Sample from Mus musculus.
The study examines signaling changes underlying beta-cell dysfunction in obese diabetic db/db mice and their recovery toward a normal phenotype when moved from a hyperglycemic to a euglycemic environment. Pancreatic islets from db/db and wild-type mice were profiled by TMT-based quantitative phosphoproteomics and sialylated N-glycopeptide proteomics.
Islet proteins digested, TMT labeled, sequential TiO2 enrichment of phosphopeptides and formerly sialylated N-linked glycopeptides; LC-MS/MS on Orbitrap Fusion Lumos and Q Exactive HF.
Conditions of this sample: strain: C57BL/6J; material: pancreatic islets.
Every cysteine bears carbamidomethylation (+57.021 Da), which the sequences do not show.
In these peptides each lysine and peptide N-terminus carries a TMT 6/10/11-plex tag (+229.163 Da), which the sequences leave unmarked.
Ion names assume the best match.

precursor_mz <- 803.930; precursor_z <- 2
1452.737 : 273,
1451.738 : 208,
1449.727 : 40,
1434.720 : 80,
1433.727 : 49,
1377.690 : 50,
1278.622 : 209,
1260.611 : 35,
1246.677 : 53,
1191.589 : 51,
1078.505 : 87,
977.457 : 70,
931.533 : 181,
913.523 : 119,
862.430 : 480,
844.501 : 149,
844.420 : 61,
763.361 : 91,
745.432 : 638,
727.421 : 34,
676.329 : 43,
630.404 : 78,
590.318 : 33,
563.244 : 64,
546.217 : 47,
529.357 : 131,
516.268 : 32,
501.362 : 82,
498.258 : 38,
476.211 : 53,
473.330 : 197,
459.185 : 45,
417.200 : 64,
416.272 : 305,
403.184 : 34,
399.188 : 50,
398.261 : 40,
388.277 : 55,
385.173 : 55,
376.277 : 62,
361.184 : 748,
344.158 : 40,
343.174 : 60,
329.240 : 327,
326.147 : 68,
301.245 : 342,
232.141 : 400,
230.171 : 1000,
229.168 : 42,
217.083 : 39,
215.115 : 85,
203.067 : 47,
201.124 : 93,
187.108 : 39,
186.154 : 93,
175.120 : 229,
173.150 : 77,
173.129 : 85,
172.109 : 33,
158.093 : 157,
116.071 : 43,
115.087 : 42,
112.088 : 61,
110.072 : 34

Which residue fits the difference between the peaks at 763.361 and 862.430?
Measured gap 99.069 versus residue mass 99.068: a match to valine (V).

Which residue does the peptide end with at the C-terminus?
It is arginine (R).

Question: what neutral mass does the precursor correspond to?
The expression (m/z − 1.00728) × 2 evaluates to 1605.845 Da.

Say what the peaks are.
y(1): 175.120
y(2): 232.141
y(3): 361.184
y(4): 476.211
y(5): 563.244
y(6): 676.329
y(7): 763.361
y(8): 862.430
y(9): 977.457
y(10): 1078.505
y(11): 1191.589
y(12): 1278.622
b(1): 329.240
b(2): 416.272
b(3): 529.357
b(4): 630.404
b(5): 745.432
b(6): 844.501
b(7): 931.533
b(10): 1246.677
y(1)-NH3: 158.093
y(2)-NH3: 215.115
y(3)-H2O: 343.174
y(3)-NH3: 344.158
y(4)-NH3: 459.185
y(5)-NH3: 546.217
y(8)-H2O: 844.420
y(12)-H2O: 1260.611
b(2)-H2O: 398.261
b(5)-H2O: 727.421
b(7)-H2O: 913.523
a(1): 301.245
a(2): 388.277
a(3): 501.362
internal SL-CO: 173.129
internal VS: 187.108
internal SL: 201.124
internal SD: 203.067
internal TN(deam): 217.083
internal TN(deam)VS: 403.184
internal SLTN(deam): 417.200
Imm-R-NH3: 112.088
cleaved tag: 230.171

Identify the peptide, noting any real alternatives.
VSLTN(deam)VSISDEGR
Est. probability: 0.99

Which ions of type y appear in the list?
y1, y2, y3, y4, y5, y6, y7, y8, y9, y10, y11 and y12.

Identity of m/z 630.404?
The ion observed at m/z 630.404 is b(4). It represents the first 4 residues (VSLT), charge 1+.

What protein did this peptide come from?
Cell adhesion molecule 1 (Cadm1, Q8R5M8), residues 112 to 124.

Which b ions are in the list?
b1, b2, b3, b4, b5, b6, b7 and b10.